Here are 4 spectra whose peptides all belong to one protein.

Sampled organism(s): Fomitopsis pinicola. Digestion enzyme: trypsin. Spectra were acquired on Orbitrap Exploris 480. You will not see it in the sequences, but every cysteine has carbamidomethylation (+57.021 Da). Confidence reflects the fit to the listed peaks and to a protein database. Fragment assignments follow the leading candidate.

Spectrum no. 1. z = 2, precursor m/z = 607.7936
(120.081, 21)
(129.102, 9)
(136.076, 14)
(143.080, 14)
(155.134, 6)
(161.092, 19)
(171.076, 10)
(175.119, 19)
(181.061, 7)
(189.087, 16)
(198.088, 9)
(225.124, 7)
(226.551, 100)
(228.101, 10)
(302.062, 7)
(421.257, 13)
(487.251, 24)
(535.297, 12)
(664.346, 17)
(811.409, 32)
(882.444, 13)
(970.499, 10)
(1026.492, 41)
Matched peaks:
- 120.081: imm F
- 161.092: a2
- 171.076: b2-H2O
- 175.119: y1
- 189.087: b2
- 228.101: b3-H2O
- 421.257: y3
- 535.297: y4
- 664.346: y5
- 811.409: y6
- 882.444: y7
- 1026.492: y9
ID: STGSAFENFVR (confidence 99%)

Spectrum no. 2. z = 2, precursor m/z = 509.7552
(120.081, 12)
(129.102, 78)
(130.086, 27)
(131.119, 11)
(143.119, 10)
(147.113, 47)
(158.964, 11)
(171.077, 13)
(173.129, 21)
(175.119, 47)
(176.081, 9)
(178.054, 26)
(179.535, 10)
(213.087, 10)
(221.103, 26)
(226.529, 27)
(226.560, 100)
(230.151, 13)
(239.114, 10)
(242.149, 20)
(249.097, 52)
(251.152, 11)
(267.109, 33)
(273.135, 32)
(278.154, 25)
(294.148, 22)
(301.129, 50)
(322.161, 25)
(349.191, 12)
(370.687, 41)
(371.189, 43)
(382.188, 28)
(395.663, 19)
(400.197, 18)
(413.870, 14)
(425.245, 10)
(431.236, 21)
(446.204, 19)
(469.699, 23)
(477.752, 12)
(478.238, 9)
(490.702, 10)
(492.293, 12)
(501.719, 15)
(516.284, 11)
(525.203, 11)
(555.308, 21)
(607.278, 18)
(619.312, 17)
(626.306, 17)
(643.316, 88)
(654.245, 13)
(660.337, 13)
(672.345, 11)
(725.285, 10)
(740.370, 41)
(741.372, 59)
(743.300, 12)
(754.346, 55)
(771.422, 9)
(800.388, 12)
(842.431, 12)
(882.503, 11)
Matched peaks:
- 129.102: y1-H2O
- 130.086: y1-NH3
- 147.113: y1
- 230.151: y2-CH4SO
- 273.135: a2
- 294.148: y2
- 301.129: b2
- 382.188: b3-H2O
- 400.197: b3
- 477.752: precursor-CH4SO^2
- 619.312: y5
ID: HYVPIDM[+15.9949]K (confidence 95%)
Another precursor seems to contribute: EHFEEAMK/2 at m/z 510.73, with b2 267.109, y2 278.154, y3 349.191, y5 607.278, b6 743.300, y6 754.346

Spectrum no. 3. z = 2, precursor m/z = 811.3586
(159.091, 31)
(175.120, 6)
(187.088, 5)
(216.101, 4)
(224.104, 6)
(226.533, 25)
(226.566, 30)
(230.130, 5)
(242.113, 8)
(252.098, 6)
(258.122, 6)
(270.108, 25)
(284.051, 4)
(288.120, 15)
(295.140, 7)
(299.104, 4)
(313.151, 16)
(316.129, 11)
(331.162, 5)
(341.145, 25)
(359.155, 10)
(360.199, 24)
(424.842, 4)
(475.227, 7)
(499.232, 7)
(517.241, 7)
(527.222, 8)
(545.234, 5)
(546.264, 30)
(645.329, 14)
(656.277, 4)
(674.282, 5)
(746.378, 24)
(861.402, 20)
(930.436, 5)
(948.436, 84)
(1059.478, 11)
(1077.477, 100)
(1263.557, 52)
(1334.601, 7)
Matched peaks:
- 159.091: imm W
- 175.120: y1
- 230.130: int(AW-CO)
- 258.122: int(AW)
- 270.108: b3-H2O
- 288.120: b3
- 316.129: int(WE)
- 331.162: a4
- 341.145: b4-H2O
- 359.155: b4
- 360.199: y3
- 475.227: y4
- 517.241: a5
- 527.222: b5-H2O
- 545.234: b5
- 546.264: y5
- 645.329: y6
- 656.277: b6-H2O
- 674.282: b6
- 746.378: y7
- 861.402: y8
- 930.436: y9-H2O
- 948.436: y9
- 1059.478: y10-H2O
- 1077.477: y10
- 1263.557: y11
- 1334.601: y12
ID: EGTAWESDTVADNAR (confidence 99%)

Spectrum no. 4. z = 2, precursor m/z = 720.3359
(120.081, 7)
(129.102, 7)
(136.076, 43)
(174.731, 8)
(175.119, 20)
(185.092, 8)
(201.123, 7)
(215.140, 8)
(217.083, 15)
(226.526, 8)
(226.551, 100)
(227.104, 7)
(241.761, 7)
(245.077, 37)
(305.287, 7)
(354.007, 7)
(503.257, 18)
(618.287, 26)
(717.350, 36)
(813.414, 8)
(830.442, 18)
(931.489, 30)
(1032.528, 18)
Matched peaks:
- 136.076: imm Y
- 175.119: y1
- 215.140: int(TL)
- 217.083: a2
- 245.077: b2
- 503.257: y4
- 618.287: y5
- 717.350: y6
- 813.414: y7-NH3
- 830.442: y7
- 931.489: y8
- 1032.528: y9
ID: DEYTTLVDVNDR (confidence 99%)

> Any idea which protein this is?
Uricase (FOMPIDRAFT_1026455, S8EVI9, Fomitopsis schrenkii).

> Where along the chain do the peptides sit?
STGSAFENFVR (168-178), DEYTTLVDVNDR (179-190), EGTAWESDTVADNAR (227-241), HYVPIDMK (285-292).

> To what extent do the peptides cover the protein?
Covered: 46 of 324 residues = 14%.